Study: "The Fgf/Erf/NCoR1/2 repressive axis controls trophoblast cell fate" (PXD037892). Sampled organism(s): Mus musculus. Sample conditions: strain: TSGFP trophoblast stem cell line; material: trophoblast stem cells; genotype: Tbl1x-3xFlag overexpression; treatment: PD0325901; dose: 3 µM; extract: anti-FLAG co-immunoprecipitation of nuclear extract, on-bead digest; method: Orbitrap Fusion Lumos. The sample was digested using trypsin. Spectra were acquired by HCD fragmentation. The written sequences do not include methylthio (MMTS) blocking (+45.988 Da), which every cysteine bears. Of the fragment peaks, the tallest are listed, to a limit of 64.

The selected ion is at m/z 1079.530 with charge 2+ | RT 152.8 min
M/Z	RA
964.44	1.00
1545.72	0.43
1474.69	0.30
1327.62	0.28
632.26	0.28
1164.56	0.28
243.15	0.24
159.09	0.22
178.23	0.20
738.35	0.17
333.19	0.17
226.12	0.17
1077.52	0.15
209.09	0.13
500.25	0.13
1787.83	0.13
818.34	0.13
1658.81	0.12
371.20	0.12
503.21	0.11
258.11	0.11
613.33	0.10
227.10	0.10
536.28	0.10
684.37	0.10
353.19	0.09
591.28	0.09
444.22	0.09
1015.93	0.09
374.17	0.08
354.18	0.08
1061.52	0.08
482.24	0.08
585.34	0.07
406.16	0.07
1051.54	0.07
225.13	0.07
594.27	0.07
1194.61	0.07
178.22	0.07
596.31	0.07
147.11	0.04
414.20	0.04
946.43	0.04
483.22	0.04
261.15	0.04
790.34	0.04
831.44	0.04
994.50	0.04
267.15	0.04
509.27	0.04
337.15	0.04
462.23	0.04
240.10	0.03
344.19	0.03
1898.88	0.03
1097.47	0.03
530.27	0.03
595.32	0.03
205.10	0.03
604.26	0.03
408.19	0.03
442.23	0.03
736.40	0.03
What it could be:
1. NKQEIAFYSLPEFEEWK: secure
Elemental formula: C102H144N22O30
Calculated monoisotopic mass: 2157.0419 Da
Intensity explained: 83%
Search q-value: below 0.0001
Neutral mass: 2157.045 Da
Order not fixed by the main ion series: N1-K2, P11-E12
Interpreted peaks: 147.11 (y1), 159.09 (imm(W)), 209.09 (int(PE-H2O)), 225.13 (b2-H2O), 226.12 (b2-NH3), 227.10 (int(PE)), 240.10 (int(QE-H2O)), 243.15 (b2), 258.11 (int(QE)), 333.19 (y2), 353.19 (b3-H2O), 354.18 (b3-NH3), 371.20 (b3), 374.17 (int(PEF)), 406.16 (int(EFE)), 444.22 (y3-H2O), 462.23 (y3), 482.24 (b4-H2O), 483.22 (b4-NH3), 500.25 (b4), 503.21 (int(PEFE)), 585.34 (a5), 591.28 (y4), 595.32 (b5-H2O), 596.31 (b5-NH3), 613.33 (b5), 632.26 (int(PEFEE)), 684.37 (b6), 738.35 (y5), 818.34 (int(PEFEEW)), 831.44 (b7), 946.43 (y7-H2O), 964.44 (y7), 994.50 (b8), 1077.52 (y8), 1164.56 (y9), 1194.61 (b10), 1327.62 (y10), 1474.69 (y11), 1545.72 (y12), 1658.81 (y13), 1898.88 (y15-NH3)